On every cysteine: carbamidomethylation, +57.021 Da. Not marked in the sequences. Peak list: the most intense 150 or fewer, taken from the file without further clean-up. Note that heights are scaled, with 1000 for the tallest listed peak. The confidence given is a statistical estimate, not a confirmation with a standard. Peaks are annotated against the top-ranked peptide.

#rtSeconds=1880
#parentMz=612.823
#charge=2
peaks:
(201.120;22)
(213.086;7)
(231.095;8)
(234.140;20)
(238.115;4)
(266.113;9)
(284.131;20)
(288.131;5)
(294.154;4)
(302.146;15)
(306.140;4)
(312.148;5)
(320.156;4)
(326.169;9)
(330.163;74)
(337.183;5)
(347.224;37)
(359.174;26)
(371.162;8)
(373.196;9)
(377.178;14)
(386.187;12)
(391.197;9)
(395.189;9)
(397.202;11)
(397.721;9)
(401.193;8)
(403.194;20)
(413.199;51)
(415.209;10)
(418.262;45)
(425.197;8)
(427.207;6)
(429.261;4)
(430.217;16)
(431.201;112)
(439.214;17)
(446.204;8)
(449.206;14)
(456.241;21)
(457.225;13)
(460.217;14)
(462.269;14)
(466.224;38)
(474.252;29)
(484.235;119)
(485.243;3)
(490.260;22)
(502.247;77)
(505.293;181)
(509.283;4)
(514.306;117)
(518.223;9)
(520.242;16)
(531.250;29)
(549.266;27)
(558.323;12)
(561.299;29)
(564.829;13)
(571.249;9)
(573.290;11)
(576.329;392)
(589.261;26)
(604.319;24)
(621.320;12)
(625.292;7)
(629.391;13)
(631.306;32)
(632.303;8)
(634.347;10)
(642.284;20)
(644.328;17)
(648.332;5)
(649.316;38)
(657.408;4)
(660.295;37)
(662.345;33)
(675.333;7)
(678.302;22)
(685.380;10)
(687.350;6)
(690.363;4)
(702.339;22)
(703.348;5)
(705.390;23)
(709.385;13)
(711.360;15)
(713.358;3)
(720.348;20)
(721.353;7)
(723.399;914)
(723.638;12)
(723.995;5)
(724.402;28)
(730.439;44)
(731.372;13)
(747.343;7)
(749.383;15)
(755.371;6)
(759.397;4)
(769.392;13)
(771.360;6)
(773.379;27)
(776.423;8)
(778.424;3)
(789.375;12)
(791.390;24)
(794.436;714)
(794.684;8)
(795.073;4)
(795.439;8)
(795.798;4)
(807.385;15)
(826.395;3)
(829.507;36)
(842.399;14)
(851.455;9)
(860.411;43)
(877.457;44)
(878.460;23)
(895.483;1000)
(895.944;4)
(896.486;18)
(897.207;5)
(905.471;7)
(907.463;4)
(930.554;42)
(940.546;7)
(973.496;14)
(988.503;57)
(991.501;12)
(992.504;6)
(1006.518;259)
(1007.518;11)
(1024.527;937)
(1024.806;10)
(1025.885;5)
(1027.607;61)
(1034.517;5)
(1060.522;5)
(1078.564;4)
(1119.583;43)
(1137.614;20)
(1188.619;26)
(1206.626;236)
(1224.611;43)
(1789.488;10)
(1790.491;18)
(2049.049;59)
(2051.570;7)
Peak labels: y2 +SK 234.14, y3 +I 347.22, y4 +A 418.26, y5 +S 505.29, y6 +A 576.33, y7 +F 723.40, y8 +A 794.44, y8(2+) 397.72, y9 +T 895.48, y10 +E 1024.53, y11 +L 1137.61, b2 +SL 201.12, b3 +E 330.16, b5 +TA 502.25, b6 +F 649.32, b7 +A 720.35, b8 +S 807.39, b10 +AI 991.50, y6-H2O 558.32, y7-H2O 705.39, y8-H2O 776.42, y9-H2O 877.46, y10-H2O 1006.52, y11-H2O 1119.58, b3-H2O 312.15, b4-H2O 413.20, b5-H2O 484.24, b6-H2O 631.31, b7-H2O 702.34, b8-H2O 789.38, b9-H2O 860.41, b10-H2O 973.50, b11-H2O 1060.52, a5 474.25, a6 621.32, parent-NH3(2+) 604.32, int ET-H2O 213.09, int ET 231.10, int FAS-H2O 288.13, int TAF-H2O 302.15, int FAS 306.14, int TAF 320.16, int AFAS 377.18, int TAFA 391.20, b5-H2O isotope 485.24, b7-H2O isotope 703.35, b7 isotope 721.35, y7 isotope 724.40, y8 isotope 795.44, y9-H2O isotope 878.46, y9 isotope 896.49, b10 isotope 992.50, y10-H2O isotope 1007.52
Top hit: SLETAFASAISK - high, 99%
Modified residues: none
Formula: C54H89N13O19
Calculated mass: 1223.6398 Da
Cleavages seen: 10 of 11
From protein: NAD(P)-binding protein (PDIGIT_LOCUS2719, A0A9W4XR56)
Protein positions: 106-117
Taxon: Periconia digitata
Order taken from the database: S11-K12

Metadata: Biological source: Periconia digitata. Sample details: strain: Y3 (CNCM I-4278); material: mycelium. The digesting enzyme was trypsin. The instrument in this experiment was timsTOF Pro.